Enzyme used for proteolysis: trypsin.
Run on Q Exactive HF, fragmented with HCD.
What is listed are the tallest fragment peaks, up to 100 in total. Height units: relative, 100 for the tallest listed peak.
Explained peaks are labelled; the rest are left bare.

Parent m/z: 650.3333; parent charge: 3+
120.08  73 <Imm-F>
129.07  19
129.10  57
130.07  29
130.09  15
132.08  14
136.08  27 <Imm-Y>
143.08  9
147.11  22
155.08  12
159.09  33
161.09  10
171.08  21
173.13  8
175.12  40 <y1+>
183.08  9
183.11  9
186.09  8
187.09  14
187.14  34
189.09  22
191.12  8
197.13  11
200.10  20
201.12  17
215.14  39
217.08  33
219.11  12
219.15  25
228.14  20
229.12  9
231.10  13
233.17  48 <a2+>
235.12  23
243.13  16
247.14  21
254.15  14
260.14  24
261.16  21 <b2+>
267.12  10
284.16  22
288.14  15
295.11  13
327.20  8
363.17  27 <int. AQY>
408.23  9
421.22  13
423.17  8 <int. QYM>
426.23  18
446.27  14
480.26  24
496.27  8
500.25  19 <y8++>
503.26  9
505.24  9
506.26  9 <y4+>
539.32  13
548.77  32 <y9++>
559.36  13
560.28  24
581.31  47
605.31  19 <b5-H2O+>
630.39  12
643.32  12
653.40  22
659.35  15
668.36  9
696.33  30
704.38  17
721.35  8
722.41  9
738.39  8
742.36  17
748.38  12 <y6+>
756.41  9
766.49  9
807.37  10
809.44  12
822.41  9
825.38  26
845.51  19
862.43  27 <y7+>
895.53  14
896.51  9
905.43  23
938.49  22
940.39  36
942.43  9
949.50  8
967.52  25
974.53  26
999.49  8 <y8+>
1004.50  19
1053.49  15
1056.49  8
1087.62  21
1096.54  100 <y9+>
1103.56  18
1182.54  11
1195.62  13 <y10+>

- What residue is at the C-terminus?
  Arginine, i.e. R.

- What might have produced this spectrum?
  IFAQYMVPHNLETTER (confidence 0.90)

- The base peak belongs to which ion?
  m/z 1096.54 represents y9+, namely the last 9 residues (PHNLETTER), charge 1+.

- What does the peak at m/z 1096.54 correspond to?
  The peak at m/z 1096.54 is y9+: the last 9 residues (PHNLETTER), charge 1+.